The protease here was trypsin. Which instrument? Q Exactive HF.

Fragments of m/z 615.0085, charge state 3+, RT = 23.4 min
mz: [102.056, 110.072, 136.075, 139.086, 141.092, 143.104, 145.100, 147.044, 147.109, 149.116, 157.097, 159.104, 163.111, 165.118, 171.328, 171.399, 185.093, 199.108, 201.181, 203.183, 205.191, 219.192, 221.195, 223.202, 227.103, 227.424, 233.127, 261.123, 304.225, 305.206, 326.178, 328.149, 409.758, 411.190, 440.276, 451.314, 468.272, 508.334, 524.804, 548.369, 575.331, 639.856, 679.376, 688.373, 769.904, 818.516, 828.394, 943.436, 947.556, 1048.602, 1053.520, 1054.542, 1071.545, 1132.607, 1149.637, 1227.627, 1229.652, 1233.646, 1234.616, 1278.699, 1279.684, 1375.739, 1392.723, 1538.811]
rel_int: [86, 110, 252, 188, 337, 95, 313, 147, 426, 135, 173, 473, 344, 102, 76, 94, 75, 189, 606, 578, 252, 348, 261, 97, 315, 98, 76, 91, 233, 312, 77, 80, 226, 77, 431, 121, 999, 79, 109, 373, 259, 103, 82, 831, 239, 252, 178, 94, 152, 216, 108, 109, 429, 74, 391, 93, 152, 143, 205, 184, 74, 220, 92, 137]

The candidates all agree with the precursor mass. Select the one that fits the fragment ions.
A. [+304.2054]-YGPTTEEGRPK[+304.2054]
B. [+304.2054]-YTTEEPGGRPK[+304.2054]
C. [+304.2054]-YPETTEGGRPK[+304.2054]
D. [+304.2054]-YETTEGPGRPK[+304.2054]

Pick C, [+304.2054]-YPETTEGGRPK[+304.2054].

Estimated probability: 0.99
Fragment matches: [(468.272, "b1"), (688.373, "y10++"), (440.276, "a1"), (1149.637, "y8"), (548.369, "y2"), (575.331, "y8++"), (136.075, "immonium Y"), (818.516, "y5"), (409.758, "y5++"), (1375.739, "y10"), (1048.602, "y7"), (1278.699, "y9"), (947.556, "y6"), (451.314, "y1"), (524.804, "y7++"), (639.856, "y9++"), (1392.723, "b10"), (102.056, "immonium E"), (679.376, "y10-H2O++"), (328.149, "int PET"), (1132.607, "y8-NH3")]